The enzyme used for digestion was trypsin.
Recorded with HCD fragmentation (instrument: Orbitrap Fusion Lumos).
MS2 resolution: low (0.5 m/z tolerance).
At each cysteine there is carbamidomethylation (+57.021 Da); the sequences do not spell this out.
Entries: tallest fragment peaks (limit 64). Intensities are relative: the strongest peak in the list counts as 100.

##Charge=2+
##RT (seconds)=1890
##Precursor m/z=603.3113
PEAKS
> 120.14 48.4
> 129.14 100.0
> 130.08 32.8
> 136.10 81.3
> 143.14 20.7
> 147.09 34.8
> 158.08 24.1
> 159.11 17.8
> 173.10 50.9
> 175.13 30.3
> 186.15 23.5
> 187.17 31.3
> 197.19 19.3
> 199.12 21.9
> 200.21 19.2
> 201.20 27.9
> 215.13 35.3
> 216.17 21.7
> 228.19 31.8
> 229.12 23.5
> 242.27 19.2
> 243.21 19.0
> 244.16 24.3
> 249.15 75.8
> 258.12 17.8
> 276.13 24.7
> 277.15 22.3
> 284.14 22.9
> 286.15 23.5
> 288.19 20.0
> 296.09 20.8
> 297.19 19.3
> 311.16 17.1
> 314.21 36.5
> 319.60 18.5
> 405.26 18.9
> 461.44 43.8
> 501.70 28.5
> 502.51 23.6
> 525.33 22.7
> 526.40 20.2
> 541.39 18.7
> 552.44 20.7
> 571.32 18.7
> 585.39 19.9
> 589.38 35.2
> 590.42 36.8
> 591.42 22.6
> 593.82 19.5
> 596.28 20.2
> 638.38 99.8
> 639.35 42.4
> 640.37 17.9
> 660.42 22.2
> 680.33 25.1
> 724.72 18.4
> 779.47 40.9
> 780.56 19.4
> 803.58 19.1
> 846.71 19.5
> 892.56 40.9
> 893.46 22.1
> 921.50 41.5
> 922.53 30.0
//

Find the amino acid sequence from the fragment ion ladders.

The precursor is at m/z 603.3113, its charge is 2+, and its neutral mass is 1204.608 Da.

y series, reading in from the C-terminus, initial value water plus a proton (19.018):
y1 147.09: +128.07 = K/Q
y2 276.13: +129.04 = E
y3 405.26: +129.13 = E
y4 552.44: +147.18 = F
y5 680.33: +127.89 = K/Q
y6 779.47: +99.14 = V
y7 892.56: +113.09 = L/I
From: last y ion; to: whole peptide (MH+); difference: 313.06 = residues left unassigned

With a proton (1.007) as the starting point, the b ladder from the N-terminus reads:
b2 186.15: +185.14 = a gap that fits A + N, or G + K/Q (order open)
b3 314.21: +128.06 = K/Q

These steps get as far as <185.14>(K/Q)LV(K/Q)FEE(K/Q), leaving the gaps open. L = Leu or Ile.

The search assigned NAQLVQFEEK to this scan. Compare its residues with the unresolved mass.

- NA: calculated 185.080, observed 185.14
The peptide's calculated mass is 1204.609 Da.

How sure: almost certain
Fragment assignments: [(147.09, "y1"), (276.13, "y2"), (405.26, "y3"), (552.44, "y4"), (680.33, "y5"), (779.47, "y6"), (892.56, "y7"), (186.15, "b2"), (314.21, "b3"), (129.14, "y1-H2O"), (296.09, "b3-H2O"), (158.08, "a2"), (286.15, "a3"), (120.14, "immonium F"), (780.56, "y6+i"), (893.46, "y7+i")]